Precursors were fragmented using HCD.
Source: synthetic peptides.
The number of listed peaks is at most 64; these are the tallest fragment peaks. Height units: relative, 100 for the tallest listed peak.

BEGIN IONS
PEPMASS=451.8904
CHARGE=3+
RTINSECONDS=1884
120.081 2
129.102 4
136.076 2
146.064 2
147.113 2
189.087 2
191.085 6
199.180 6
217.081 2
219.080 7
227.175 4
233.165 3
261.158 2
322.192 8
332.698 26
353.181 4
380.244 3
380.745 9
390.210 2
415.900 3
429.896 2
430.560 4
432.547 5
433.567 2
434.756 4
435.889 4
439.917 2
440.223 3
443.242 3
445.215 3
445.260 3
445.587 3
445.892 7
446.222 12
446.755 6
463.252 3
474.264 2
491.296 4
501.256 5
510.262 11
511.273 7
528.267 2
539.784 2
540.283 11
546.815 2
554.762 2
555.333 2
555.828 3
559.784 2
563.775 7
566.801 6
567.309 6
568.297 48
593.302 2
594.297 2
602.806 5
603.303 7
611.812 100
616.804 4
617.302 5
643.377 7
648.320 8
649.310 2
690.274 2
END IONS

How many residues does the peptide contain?
Residue count: 11.

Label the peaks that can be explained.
{"120.081": "immonium F", "191.085": "a2", "219.080": "b2", "332.698": "y5^2", "390.210": "y6^2", "445.892": "parent-18^3", "446.755": "y7^2", "511.273": "y8^2", "559.784": "y9-17^2", "568.297": "y9^2", "602.806": "y10-18^2", "603.303": "y10-17^2", "611.812": "y10^2", "690.274": "b6"}

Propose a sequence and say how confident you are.
MSNELDFRSVR
Confidence in the match: confident, 99%